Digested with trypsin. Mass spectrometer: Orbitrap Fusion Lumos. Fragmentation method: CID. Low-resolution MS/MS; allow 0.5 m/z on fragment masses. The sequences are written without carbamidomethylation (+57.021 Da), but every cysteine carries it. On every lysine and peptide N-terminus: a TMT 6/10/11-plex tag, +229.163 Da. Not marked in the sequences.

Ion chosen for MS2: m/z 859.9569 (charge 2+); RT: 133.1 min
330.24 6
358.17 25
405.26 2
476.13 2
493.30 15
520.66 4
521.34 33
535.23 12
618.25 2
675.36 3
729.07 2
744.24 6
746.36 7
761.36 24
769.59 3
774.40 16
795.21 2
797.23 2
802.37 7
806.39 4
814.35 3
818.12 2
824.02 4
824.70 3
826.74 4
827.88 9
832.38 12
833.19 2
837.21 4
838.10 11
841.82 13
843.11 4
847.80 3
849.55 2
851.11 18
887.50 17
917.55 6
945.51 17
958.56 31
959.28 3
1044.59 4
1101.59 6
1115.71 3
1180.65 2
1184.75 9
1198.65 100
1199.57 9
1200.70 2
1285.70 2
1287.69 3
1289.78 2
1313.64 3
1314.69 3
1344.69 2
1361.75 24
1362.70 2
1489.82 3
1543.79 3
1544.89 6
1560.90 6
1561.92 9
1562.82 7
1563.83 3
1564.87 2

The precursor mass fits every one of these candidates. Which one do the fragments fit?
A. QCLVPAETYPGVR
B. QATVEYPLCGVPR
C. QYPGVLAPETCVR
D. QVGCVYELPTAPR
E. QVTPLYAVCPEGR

C.

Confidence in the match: very high
Ion assignments: 330.24: a1; 358.17: b1; 493.30: a2; 521.34: b2; 535.23: y4; 675.36: b4; 746.36: a5; 761.36: y6; 774.40: b5; 814.35: y7-H2O; 832.38: y7; 833.19: y7 M+1; 851.11: precursor-H2O++; 887.50: b6; 945.51: y8; 958.56: b7; 1044.59: y9; 1101.59: y10; 1180.65: y11-H2O; 1184.75: b9; 1198.65: y11; 1199.57: y11 M+1; 1285.70: b10; 1344.69: y12-NH3; 1361.75: y12; 1362.70: y12 M+1; 1544.89: b12